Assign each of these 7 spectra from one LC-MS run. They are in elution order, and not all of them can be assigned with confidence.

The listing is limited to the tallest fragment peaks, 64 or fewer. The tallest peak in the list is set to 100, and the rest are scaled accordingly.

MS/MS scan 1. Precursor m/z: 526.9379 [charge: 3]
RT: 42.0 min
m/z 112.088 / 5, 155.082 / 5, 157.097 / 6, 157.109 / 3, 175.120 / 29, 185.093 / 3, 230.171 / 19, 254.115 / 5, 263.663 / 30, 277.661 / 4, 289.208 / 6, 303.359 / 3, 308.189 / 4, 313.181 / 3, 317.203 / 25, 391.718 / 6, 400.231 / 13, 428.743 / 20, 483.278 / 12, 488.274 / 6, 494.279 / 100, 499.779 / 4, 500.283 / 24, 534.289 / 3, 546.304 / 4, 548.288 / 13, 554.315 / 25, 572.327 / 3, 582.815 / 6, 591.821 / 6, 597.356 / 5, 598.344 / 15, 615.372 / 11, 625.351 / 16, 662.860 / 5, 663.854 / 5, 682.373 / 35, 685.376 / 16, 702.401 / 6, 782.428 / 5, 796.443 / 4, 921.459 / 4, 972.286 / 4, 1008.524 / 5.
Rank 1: (tmt)-SPS(ph)AAGPSGGGLRR (95%)
Calculated monoisotopic mass: 1577.7878 Da; Bond coverage: 7 of 13; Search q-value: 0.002; Order not shown by the fragments: P2-S3, G9-R13
Marked peaks:
m/z 112.088 / 5 "immonium R-17", 155.082 / 5 "int GP", 157.097 / 6 "int PS-28", 157.109 / 3 "y1-18", 175.120 / 29 "y1", 185.093 / 3 "int PS", 230.171 / 19 "cleaved tag", 254.115 / 5 "none", 263.663 / 30 "none", 277.661 / 4 "none", 289.208 / 6 "a1", 303.359 / 3 "none", 308.189 / 4 "y6^2", 313.181 / 3 "none", 317.203 / 25 "b1", 391.718 / 6 "y8-17^2", 400.231 / 13 "y8^2", 428.743 / 20 "y9^2", 483.278 / 12 "b3-98", 488.274 / 6 "none", 494.279 / 100 "precursor-98^3", 499.779 / 4 "y11^2", 500.283 / 24 "none", 534.289 / 3 "y12-98^2", 546.304 / 4 "none", 548.288 / 13 "none", 554.315 / 25 "b4-98", 572.327 / 3 "none", 582.815 / 6 "y13-98^2", 591.821 / 6 "none", 597.356 / 5 "none", 598.344 / 15 "y6-17", 615.372 / 11 "y6", 625.351 / 16 "b5-98", 662.860 / 5 "none", 663.854 / 5 "none", 682.373 / 35 "b6-98", 685.376 / 16 "y7-17", 702.401 / 6 "y7", 782.428 / 5 "y8-17", 796.443 / 4 "none", 921.459 / 4 "none", 972.286 / 4 "none", 1008.524 / 5 "none".

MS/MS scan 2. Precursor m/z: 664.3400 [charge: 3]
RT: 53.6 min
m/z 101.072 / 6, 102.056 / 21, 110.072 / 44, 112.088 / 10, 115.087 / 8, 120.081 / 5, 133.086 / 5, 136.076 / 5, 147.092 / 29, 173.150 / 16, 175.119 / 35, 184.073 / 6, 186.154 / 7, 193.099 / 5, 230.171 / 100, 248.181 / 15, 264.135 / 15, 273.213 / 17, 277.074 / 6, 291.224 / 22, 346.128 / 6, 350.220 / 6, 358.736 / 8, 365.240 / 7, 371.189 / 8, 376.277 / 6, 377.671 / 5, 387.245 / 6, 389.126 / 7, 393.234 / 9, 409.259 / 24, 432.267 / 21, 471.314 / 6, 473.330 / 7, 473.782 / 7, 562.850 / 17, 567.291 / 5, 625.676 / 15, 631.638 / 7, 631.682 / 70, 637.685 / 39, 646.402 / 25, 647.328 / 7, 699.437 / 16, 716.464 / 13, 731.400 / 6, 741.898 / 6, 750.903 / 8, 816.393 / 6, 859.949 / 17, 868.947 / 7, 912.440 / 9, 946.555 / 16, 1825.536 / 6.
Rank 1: (tmt)-YS(ph)SNGNLETPSK(tmt)R (45%) or (tmt)-YSS(ph)NGNLETPSK(tmt)R (40%)
Localization is not certain.
Marked peaks under the best match:
m/z 101.072 / 6 "none", 102.056 / 21 "immonium E", 110.072 / 44 "none", 112.088 / 10 "immonium R-17", 115.087 / 8 "none", 120.081 / 5 "none", 133.086 / 5 "none", 136.076 / 5 "immonium Y", 147.092 / 29 "none", 173.150 / 16 "none", 175.119 / 35 "y1", 184.073 / 6 "none", 186.154 / 7 "none", 193.099 / 5 "none", 230.171 / 100 "cleaved tag", 248.181 / 15 "none", 264.135 / 15 "none", 273.213 / 17 "none", 277.074 / 6 "none", 291.224 / 22 "none", 346.128 / 6 "none", 350.220 / 6 "y4-17^2", 358.736 / 8 "y4^2", 365.240 / 7 "a1", 371.189 / 8 "none", 376.277 / 6 "none", 377.671 / 5 "none", 387.245 / 6 "none", 389.126 / 7 "none", 393.234 / 9 "b1", 409.259 / 24 "y5^2", 432.267 / 21 "none", 471.314 / 6 "none", 473.330 / 7 "none", 473.782 / 7 "y6^2", 562.850 / 17 "none", 567.291 / 5 "none", 625.676 / 15 "none", 631.638 / 7 "none", 631.682 / 70 "precursor-98^3", 637.685 / 39 "none", 646.402 / 25 "none", 647.328 / 7 "none", 699.437 / 16 "y4-17", 716.464 / 13 "y4", 731.400 / 6 "none", 741.898 / 6 "none", 750.903 / 8 "y12-98^2", 816.393 / 6 "none", 859.949 / 17 "none", 868.947 / 7 "none", 912.440 / 9 "none", 946.555 / 16 "y6", 1825.536 / 6 "none".

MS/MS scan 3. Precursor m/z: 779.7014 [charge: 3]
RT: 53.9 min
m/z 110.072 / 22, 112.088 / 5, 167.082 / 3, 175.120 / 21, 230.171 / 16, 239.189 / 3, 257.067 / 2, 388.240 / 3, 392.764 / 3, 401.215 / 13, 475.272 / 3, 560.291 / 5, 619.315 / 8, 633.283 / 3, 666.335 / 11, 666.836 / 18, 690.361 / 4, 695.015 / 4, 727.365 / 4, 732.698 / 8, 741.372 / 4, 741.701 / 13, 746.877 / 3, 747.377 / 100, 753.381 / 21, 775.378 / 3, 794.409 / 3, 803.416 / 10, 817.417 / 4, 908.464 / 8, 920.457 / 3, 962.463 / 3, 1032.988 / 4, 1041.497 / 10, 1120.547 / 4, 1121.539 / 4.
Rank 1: (tmt)-SASTNC(cam)LRPDTSLHS(ph)PER (75%) or (tmt)-SASTNC(cam)LRPDTS(ph)LHSPER (10%) or (tmt)-SASTNC(cam)LRPDT(ph)SLHSPER (5%)
Localization is not certain.
Marked peaks under the best match:
m/z 110.072 / 22 "immonium H", 112.088 / 5 "immonium R-17", 167.082 / 3 "none", 175.120 / 21 "y1", 230.171 / 16 "cleaved tag", 239.189 / 3 "none", 257.067 / 2 "none", 388.240 / 3 "b2", 392.764 / 3 "none", 401.215 / 13 "y3", 475.272 / 3 "b3", 560.291 / 5 "b8^2", 619.315 / 8 "none", 633.283 / 3 "none", 666.335 / 11 "b10^2", 666.836 / 18 "none", 690.361 / 4 "b5", 695.015 / 4 "none", 727.365 / 4 "none", 732.698 / 8 "none", 741.372 / 4 "none", 741.701 / 13 "none", 746.877 / 3 "none", 747.377 / 100 "none", 753.381 / 21 "none", 775.378 / 3 "y13-98^2", 794.409 / 3 "none", 803.416 / 10 "none", 817.417 / 4 "none", 908.464 / 8 "y8-98", 920.457 / 3 "none", 962.463 / 3 "none", 1032.988 / 4 "b17-98^2", 1041.497 / 10 "none", 1120.547 / 4 "y10-98", 1121.539 / 4 "none".

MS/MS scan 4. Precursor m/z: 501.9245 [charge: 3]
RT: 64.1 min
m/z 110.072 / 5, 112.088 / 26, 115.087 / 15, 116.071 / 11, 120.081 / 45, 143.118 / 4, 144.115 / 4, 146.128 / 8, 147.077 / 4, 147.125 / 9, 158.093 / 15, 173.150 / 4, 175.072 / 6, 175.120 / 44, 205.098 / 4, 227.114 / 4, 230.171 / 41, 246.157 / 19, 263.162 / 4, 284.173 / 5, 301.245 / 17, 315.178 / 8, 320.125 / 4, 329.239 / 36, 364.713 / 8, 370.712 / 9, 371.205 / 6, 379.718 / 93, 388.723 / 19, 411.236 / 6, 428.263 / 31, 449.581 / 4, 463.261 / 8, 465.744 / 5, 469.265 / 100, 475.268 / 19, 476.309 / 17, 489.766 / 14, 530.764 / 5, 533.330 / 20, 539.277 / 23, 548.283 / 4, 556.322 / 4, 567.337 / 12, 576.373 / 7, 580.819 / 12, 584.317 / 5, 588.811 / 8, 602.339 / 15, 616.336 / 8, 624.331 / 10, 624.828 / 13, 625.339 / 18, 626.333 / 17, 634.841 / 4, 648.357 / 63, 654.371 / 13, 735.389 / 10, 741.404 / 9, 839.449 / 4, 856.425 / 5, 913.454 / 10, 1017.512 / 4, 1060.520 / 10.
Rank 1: (tmt)-VFGDSSRLS(ph)AR (95%)
Calculated monoisotopic mass: 1502.7445 Da; Bond coverage: 8 of 10; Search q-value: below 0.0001; Order not shown by the fragments: S6-R7, L8-S9
Marked peaks:
m/z 110.072 / 5 "none", 112.088 / 26 "immonium R-17", 115.087 / 15 "none", 116.071 / 11 "none", 120.081 / 45 "immonium F", 143.118 / 4 "none", 144.115 / 4 "none", 146.128 / 8 "none", 147.077 / 4 "int SS-28", 147.125 / 9 "none", 158.093 / 15 "y1-17", 173.150 / 4 "none", 175.072 / 6 "int SS", 175.120 / 44 "y1", 205.098 / 4 "int FG", 227.114 / 4 "none", 230.171 / 41 "cleaved tag", 246.157 / 19 "y2", 263.162 / 4 "none", 284.173 / 5 "none", 301.245 / 17 "a1", 315.178 / 8 "y3-98", 320.125 / 4 "int FGD", 329.239 / 36 "b1", 364.713 / 8 "none", 370.712 / 9 "none", 371.205 / 6 "none", 379.718 / 93 "y7-98^2", 388.723 / 19 "none", 411.236 / 6 "none", 428.263 / 31 "y4-98", 449.581 / 4 "none", 463.261 / 8 "none", 465.744 / 5 "y9-98^2", 469.265 / 100 "precursor-98^3", 475.268 / 19 "none", 476.309 / 17 "b2", 489.766 / 14 "b7^2", 530.764 / 5 "none", 533.330 / 20 "b3", 539.277 / 23 "y10-98^2", 548.283 / 4 "none", 556.322 / 4 "none", 567.337 / 12 "none", 576.373 / 7 "none", 580.819 / 12 "b9-98^2", 584.317 / 5 "none", 588.811 / 8 "none", 602.339 / 15 "none", 616.336 / 8 "b10-98^2", 624.331 / 10 "none", 624.828 / 13 "none", 625.339 / 18 "none", 626.333 / 17 "none", 634.841 / 4 "none", 648.357 / 63 "b4", 654.371 / 13 "none", 735.389 / 10 "b5", 741.404 / 9 "none", 839.449 / 4 "none", 856.425 / 5 "none", 913.454 / 10 "none", 1017.512 / 4 "none", 1060.520 / 10 "none".

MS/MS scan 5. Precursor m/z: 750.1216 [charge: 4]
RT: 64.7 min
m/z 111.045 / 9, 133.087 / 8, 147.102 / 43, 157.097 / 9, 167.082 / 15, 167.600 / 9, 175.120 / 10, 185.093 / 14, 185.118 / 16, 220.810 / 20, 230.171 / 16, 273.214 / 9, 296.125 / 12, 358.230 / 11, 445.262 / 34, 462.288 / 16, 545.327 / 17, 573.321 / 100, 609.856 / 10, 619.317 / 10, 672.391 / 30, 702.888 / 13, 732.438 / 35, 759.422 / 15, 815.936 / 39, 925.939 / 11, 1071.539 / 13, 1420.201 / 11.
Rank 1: (tmt)-GASQVSPSEQS(ph)PEADEK(tmt)LSGQATR (70%) or (tmt)-GASQVSPS(ph)EQSPEADEK(tmt)LSGQATR (20%)
Localization is not certain.
Marked peaks under the best match:
m/z 111.045 / 9 "none", 133.087 / 8 "none", 147.102 / 43 "none", 157.097 / 9 "int SP-28", 167.082 / 15 "int SP-18", 167.600 / 9 "none", 175.120 / 10 "y1", 185.093 / 14 "int SP", 185.118 / 16 "none", 220.810 / 20 "none", 230.171 / 16 "cleaved tag", 273.214 / 9 "none", 296.125 / 12 "none", 358.230 / 11 "b2", 445.262 / 34 "b3", 462.288 / 16 "none", 545.327 / 17 "a4", 573.321 / 100 "b4", 609.856 / 10 "y9^2", 619.317 / 10 "y6", 672.391 / 30 "b5", 702.888 / 13 "y11^2", 732.438 / 35 "none", 759.422 / 15 "b6", 815.936 / 39 "y13^2", 925.939 / 11 "none", 1071.539 / 13 "none", 1420.201 / 11 "none".

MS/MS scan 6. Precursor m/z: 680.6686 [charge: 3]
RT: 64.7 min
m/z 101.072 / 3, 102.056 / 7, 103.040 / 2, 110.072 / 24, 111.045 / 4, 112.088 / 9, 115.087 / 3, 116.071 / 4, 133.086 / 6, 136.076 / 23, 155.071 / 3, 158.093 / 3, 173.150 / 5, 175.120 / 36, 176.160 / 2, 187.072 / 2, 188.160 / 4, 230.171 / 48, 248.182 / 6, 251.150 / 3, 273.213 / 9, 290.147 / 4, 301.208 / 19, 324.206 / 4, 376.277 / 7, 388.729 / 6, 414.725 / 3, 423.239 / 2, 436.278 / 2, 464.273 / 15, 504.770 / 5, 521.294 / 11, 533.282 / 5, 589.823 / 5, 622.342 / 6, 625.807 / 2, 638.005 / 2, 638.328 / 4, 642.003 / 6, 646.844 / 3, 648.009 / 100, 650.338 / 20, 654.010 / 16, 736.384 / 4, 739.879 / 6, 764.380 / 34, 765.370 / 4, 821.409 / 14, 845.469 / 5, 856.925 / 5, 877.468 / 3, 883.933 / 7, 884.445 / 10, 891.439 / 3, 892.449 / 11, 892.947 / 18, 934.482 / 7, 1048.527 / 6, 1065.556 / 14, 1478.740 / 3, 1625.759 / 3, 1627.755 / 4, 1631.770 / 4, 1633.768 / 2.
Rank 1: (tmt)-AYGENIGYS(ph)EK(tmt)DR (99%)
Calculated monoisotopic mass: 2038.9767 Da; Bond coverage: 11 of 12; Order not shown by the fragments: Y8-S9
Marked peaks:
m/z 101.072 / 3 "none", 102.056 / 7 "immonium E", 103.040 / 2 "none", 110.072 / 24 "none", 111.045 / 4 "none", 112.088 / 9 "immonium R-17", 115.087 / 3 "none", 116.071 / 4 "none", 133.086 / 6 "none", 136.076 / 23 "immonium Y", 155.071 / 3 "none", 158.093 / 3 "y1-17", 173.150 / 5 "none", 175.120 / 36 "y1", 176.160 / 2 "none", 187.072 / 2 "int GE", 188.160 / 4 "none", 230.171 / 48 "cleaved tag", 248.182 / 6 "none", 251.150 / 3 "none", 273.213 / 9 "a1", 290.147 / 4 "y2", 301.208 / 19 "b1", 324.206 / 4 "y3^2", 376.277 / 7 "none", 388.729 / 6 "y4^2", 414.725 / 3 "none", 423.239 / 2 "y5-98^2", 436.278 / 2 "a2", 464.273 / 15 "b2", 504.770 / 5 "y6-98^2", 521.294 / 11 "b3", 533.282 / 5 "y7-98^2", 589.823 / 5 "y8-98^2", 622.342 / 6 "a4", 625.807 / 2 "none", 638.005 / 2 "none", 638.328 / 4 "none", 642.003 / 6 "none", 646.844 / 3 "y9-98^2", 648.009 / 100 "precursor-98^3", 650.338 / 20 "b4", 654.010 / 16 "none", 736.384 / 4 "a5", 739.879 / 6 "y11-98^2", 764.380 / 34 "b5", 765.370 / 4 "none", 821.409 / 14 "y12-98^2", 845.469 / 5 "y5-98", 856.925 / 5 "none", 877.468 / 3 "b6", 883.933 / 7 "none", 884.445 / 10 "none", 891.439 / 3 "none", 892.449 / 11 "none", 892.947 / 18 "none", 934.482 / 7 "b7", 1048.527 / 6 "none", 1065.556 / 14 "y7-98", 1478.740 / 3 "y11-98", 1625.759 / 3 "none", 1627.755 / 4 "none", 1631.770 / 4 "none", 1633.768 / 2 "none".

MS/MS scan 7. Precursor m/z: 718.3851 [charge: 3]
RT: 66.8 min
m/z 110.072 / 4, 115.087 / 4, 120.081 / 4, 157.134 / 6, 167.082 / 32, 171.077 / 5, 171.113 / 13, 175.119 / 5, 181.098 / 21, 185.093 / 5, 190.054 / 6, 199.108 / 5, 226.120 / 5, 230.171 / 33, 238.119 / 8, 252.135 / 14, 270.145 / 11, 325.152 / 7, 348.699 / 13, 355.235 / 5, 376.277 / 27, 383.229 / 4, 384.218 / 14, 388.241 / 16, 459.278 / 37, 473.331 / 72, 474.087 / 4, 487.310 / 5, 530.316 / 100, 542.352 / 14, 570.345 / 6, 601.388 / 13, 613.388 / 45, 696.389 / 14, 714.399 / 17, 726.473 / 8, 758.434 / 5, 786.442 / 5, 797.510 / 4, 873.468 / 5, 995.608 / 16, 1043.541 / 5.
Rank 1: (tmt)-SAAAPSASSTPTAIAS(ph)PK(tmt) (99%)
Calculated monoisotopic mass: 2152.1183 Da; Bond coverage: 6 of 17; Order not shown by the fragments: S1-A2, P5-S6, A7-S16
Marked peaks:
m/z 110.072 / 4 "none", 115.087 / 4 "none", 120.081 / 4 "none", 157.134 / 6 "none", 167.082 / 32 "int PS-18", 171.077 / 5 "none", 171.113 / 13 "int TP-28", 175.119 / 5 "none", 181.098 / 21 "int TP-18", 185.093 / 5 "int PS", 190.054 / 6 "none", 199.108 / 5 "int TP", 226.120 / 5 "none", 230.171 / 33 "cleaved tag", 238.119 / 8 "none", 252.135 / 14 "int PTA-18", 270.145 / 11 "int PTA", 325.152 / 7 "none", 348.699 / 13 "none", 355.235 / 5 "none", 376.277 / 27 "y1", 383.229 / 4 "int PTAI", 384.218 / 14 "none", 388.241 / 16 "b2", 459.278 / 37 "b3", 473.331 / 72 "y2", 474.087 / 4 "none", 487.310 / 5 "none", 530.316 / 100 "b4", 542.352 / 14 "y3-98", 570.345 / 6 "none", 601.388 / 13 "none", 613.388 / 45 "y4-98", 696.389 / 14 "b6-18", 714.399 / 17 "b6", 726.473 / 8 "y5-98", 758.434 / 5 "none", 786.442 / 5 "none", 797.510 / 4 "y6-98", 873.468 / 5 "none", 995.608 / 16 "y8-98", 1043.541 / 5 "none".

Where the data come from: Source organism: Mus musculus. The protease here was trypsin. Method used for fragmentation: HCD.